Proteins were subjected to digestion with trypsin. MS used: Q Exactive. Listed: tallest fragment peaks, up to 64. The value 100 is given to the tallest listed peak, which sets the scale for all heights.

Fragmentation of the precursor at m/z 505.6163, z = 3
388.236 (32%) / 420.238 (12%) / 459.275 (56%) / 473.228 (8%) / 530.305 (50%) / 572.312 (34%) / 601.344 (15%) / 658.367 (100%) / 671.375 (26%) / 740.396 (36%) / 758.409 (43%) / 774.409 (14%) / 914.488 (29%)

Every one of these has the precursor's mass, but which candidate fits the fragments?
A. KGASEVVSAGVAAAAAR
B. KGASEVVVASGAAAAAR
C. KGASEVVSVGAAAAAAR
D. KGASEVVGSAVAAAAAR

Answer: C
Per candidate, the matched b and y ions number 7 for A, 6 for B, 10 for C and 6 for D.

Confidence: 99%
Fragment matches: 388.236 y4 | 420.238 b9-18(2+) | 459.275 y5 | 473.228 b5 | 530.305 y6 | 572.312 b6 | 601.344 y7 | 658.367 y8 | 671.375 b7 | 740.396 b8-18 | 758.409 b8 | 914.488 b10